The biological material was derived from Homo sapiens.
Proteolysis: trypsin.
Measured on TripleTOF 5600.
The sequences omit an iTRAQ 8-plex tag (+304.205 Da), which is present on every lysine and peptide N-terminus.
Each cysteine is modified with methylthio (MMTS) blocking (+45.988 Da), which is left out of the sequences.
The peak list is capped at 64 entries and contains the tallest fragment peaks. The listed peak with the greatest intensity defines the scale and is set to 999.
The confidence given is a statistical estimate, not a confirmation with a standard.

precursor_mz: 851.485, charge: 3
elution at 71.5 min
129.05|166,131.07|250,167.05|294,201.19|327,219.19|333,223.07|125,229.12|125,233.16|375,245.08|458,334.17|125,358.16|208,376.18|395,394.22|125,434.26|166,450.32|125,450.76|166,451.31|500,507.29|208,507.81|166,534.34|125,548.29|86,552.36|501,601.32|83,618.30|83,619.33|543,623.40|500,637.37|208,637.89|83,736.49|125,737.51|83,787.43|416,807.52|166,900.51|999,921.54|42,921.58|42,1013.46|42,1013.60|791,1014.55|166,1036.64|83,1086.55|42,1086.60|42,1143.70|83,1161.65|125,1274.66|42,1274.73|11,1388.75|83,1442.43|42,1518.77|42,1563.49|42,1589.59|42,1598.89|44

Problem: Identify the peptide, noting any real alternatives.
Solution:
1. ENAPAIIFIDEIDAIATK (99%)

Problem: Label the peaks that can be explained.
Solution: {"376.18": "int FID", "434.26": "b1", "451.31": "y1", "534.34": "y2-H2O", "548.29": "b2", "552.36": "y2", "601.32": "b3-H2O", "619.33": "b3", "623.40": "y3", "736.49": "y4", "787.43": "b5", "807.52": "y5", "900.51": "b6", "1013.60": "b7", "1388.75": "b10"}

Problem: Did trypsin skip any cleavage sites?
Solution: None were missed.

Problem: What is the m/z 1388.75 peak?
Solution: m/z 1388.75 represents b10, namely the first 10 residues (ENAPAIIFID), charge 1+.

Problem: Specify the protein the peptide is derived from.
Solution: 26S proteasome regulatory subunit 6B (PSMC4, P43686), residues 256 to 273.

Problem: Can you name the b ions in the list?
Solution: b1, b2, b3, b5, b6, b7 and b10.